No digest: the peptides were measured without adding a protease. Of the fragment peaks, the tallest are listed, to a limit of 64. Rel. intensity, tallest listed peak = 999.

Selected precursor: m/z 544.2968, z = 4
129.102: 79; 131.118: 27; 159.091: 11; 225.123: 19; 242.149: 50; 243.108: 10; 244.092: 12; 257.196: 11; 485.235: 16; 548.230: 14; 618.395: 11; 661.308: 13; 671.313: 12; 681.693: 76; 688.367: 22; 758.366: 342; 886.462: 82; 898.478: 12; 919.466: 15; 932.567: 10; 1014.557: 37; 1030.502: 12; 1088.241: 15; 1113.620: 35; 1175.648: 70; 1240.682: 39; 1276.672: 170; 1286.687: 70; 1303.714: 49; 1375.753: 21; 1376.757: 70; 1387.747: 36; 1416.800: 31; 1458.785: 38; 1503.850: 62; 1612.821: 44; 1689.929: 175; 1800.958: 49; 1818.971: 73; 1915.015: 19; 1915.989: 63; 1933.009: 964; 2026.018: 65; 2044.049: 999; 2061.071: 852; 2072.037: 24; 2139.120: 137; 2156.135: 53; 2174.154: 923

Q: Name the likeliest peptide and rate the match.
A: IQNEWKVYVKKPLDREE
Assignment confidence: 0.99

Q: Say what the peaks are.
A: y4 (548.230); y5 (661.308); y6 (758.366); y7 (886.462); y8 (1014.557); y9 (1113.620); y11 (1375.753); y12 (1503.850); y13 (1689.929); y14 (1818.971); y15 (1933.009); y16 (2061.071); b2 (242.149); b4 (485.235); b5 (671.313); b7 (898.478); b11 (1416.800); y14-H2O (1800.958); y15-H2O (1915.015); y15-NH3 (1915.989); y16-NH3 (2044.049); b2-NH3 (225.123); precursor (2174.154); internal QN (243.108); internal NE (244.092); internal KK (257.196); Imm-W (159.091)